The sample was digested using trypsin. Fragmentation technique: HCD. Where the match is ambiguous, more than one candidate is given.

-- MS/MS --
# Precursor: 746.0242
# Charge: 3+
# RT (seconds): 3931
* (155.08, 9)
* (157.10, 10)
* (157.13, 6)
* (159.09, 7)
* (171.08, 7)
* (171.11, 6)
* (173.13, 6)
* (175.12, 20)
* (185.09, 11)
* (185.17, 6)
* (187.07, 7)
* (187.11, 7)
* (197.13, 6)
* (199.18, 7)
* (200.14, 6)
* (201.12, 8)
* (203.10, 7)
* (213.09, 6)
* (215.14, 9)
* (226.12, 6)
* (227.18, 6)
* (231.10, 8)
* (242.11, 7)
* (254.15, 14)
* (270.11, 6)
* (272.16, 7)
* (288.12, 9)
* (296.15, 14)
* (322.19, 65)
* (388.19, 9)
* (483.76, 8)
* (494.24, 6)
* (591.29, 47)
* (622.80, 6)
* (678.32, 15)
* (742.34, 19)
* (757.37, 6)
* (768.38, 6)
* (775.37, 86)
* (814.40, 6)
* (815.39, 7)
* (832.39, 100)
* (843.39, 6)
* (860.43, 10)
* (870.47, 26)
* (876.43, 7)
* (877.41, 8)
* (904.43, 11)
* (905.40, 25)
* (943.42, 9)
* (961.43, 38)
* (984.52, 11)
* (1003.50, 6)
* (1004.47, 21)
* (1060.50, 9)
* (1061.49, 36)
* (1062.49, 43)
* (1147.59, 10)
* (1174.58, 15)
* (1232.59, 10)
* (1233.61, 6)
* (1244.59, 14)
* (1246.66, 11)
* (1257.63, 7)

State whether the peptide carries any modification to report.
Reportable modification: yes; deamidation on N3.

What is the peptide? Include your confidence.
KYN(+0.98)TYAYVGLTEGPSPGDFR (prob. 99%)

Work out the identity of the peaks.
155.08: int(GP) | 157.10: int(VG) | 171.11: int(GL) | 175.12: y(1) | 185.09: int(PS) | 187.07: int(EG) | 197.13: int(LT-H2O) | 203.10: int(TE-CO) | 213.09: int(TE-H2O) | 215.14: int(LT) | 231.10: int(TE) | 242.11: int(GPS) | 270.11: int(PGD) | 288.12: int(TEG) | 296.15: y(5)++ | 322.19: y(2) | 388.19: y(7)++ | 494.24: y(4) | 591.29: y(5) | 678.32: y(6) | 742.34: b(6) | 757.37: y(7)-H2O | 775.37: y(7) | 832.39: y(8) | 877.41: a(7) | 905.40: b(7) | 943.42: y(9)-H2O | 961.43: y(9) | 1004.47: b(8) | 1061.49: b(9) | 1062.49: y(10) | 1174.58: b(10) | 1232.59: y(12)

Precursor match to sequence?
Using the theoretical m/z of 746.0234, one obtains an error of +1.1 ppm.

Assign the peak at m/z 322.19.
The peak at m/z 322.19 is the ion y(2), which here means the last 2 residues (FR), charge 1+.